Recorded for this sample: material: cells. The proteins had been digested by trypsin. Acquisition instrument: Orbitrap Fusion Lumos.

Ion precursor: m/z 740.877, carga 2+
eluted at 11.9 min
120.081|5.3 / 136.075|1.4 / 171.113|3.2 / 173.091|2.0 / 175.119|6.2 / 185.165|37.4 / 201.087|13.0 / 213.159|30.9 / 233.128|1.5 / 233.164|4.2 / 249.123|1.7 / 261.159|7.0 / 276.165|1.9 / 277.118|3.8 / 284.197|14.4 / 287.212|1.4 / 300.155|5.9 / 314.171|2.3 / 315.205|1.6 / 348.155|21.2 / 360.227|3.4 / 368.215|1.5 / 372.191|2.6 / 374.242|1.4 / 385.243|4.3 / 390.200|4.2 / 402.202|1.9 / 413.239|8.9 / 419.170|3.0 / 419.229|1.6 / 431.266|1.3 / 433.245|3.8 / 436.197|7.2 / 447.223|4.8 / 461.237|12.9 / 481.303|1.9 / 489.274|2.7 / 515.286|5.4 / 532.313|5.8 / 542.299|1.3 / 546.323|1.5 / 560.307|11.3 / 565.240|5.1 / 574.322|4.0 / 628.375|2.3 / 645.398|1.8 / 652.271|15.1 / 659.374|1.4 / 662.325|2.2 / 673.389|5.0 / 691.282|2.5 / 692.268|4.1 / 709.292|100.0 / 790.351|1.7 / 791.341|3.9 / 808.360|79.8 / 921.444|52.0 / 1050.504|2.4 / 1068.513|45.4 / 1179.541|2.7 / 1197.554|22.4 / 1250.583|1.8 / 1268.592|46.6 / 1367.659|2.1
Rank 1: LVAEFLVGSEC(+57.02)TR
Probability: 99%
Chemical formula: C64H105N17O21S; Matched intensity: 94%; Bond coverage: 12 of 12; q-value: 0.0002; Precursor neutral mass: 1479.739 Da
Annotation: {"709.292": "y6", "808.360": "y7", "921.444": "y8", "1268.592": "y11", "1068.513": "y9", "185.165": "a2", "213.159": "b2", "1197.554": "y10", "348.155": "internal-AEF", "652.271": "y5", "284.197": "b3", "201.087": "internal-AE", "461.237": "internal-AEFL", "560.307": "b5", "413.239": "b4", "436.197": "y3", "261.159": "internal-FL", "175.119": "y1", "300.155": "internal-VAE", "532.313": "a5", "120.081": "Imm-F", "565.240": "y4", "673.389": "b6", "447.223": "internal-VAEF", "385.243": "a4", "233.164": "internal-FL-CO", "390.200": "internal-EFL", "692.268": "y6-NH3", "791.341": "y7-NH3", "277.118": "internal-EF", "360.227": "internal-FLV", "171.113": "internal-VA", "419.170": "y3-NH3", "1179.541": "y10-H2O", "372.191": "internal-EFL-H2O", "691.282": "y6-H2O", "1050.504": "y9-H2O", "1367.659": "y12", "173.091": "internal-AE-CO", "276.165": "y2", "1250.583": "y11-H2O", "645.398": "a6", "790.351": "y7-H2O", "249.123": "internal-EF-CO", "542.299": "b5-H2O"}